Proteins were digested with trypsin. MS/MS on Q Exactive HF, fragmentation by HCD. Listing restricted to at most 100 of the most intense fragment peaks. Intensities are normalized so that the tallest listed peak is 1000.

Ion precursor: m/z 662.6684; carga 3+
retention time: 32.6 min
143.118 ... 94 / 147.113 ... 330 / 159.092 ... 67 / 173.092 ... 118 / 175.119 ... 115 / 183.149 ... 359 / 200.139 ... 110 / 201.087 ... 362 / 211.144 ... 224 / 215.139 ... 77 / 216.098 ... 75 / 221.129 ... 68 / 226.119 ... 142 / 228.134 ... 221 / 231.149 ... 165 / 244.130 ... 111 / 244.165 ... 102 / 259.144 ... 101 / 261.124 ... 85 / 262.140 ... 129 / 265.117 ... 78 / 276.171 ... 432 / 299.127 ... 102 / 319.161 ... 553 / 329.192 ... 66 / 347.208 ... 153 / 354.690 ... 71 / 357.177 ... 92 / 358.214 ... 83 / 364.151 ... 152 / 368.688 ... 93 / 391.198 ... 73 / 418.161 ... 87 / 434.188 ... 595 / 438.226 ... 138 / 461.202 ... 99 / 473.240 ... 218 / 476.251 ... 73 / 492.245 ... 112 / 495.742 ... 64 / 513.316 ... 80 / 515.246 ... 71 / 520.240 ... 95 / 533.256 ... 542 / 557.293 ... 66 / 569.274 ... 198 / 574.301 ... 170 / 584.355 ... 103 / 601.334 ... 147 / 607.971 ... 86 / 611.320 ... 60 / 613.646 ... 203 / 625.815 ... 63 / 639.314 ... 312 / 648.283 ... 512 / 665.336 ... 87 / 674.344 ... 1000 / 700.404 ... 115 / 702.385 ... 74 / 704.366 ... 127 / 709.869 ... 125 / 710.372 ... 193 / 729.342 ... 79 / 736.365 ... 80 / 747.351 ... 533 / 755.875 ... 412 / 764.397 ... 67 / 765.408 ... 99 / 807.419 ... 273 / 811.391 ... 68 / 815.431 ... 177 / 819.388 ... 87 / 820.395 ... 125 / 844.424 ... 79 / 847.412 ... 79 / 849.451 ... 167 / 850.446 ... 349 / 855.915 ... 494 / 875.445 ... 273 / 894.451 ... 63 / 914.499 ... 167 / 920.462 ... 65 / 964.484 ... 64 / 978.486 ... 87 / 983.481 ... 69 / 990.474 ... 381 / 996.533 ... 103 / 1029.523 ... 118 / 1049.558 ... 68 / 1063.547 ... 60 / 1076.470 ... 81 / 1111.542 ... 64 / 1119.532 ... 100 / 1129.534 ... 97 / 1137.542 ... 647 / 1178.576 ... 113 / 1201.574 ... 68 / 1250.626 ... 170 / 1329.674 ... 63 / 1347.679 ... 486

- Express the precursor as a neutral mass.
  Using (m/z − 1.00728) × 3, the mass is 1984.983 Da.

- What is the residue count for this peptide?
  Residues: 17.

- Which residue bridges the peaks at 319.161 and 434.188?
  Taking the difference yields 115.027, in agreement with asparagine (N) with deamidation, residue mass 115.027.

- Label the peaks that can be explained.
  147.113  y1 +K
262.140  y2 +D
319.161  y3 +G
434.188  y4 +N[Deamidated]
533.256  y5 +V
648.283  y6 +D
747.351  y7 +V
875.445  y8 +K
438.226  y8 2+
990.474  y9 +D
495.742  y9 2+
1137.542  y10 +F
569.274  y10 2+
1250.626  y11 +I
625.815  y11 2+
1347.679  y12 +P
674.344  y12 2+
755.875  y13 2+ +Y
820.395  y14 2+ +E
855.915  y15 2+ +A
613.646  y16 3+ +K
276.171  b2 +FK
347.208  b3 +A
476.251  b4 +E
639.314  b5 +Y
736.365  b6 +P
368.688  b6 2+
849.451  b7 +I
1111.542  b9 +FD
244.130  y2-H2O
515.246  y5-H2O
729.342  y7-H2O
1119.532  y10-H2O
1329.674  y12-H2O
665.336  y12-H2O 2+
811.391  y14-H2O 2+
259.144  b2-NH3
611.320  b10-H2O 2+
173.092  internal-AE-CO
183.149  internal-PI-CO
200.139  internal-KA
201.087  internal-AE
211.144  internal-PI
261.124  internal-YP
358.214  internal-PIF
364.151  internal-AEY
391.198  internal-FDK
461.202  internal-AEYP
473.240  internal-PIFD
492.245  internal-KAEY
601.334  internal-PIFDK
700.404  internal-PIFDKV

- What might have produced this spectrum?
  {"FKAEYPIFDKVDVN[Deamidated]GDK": "99%"}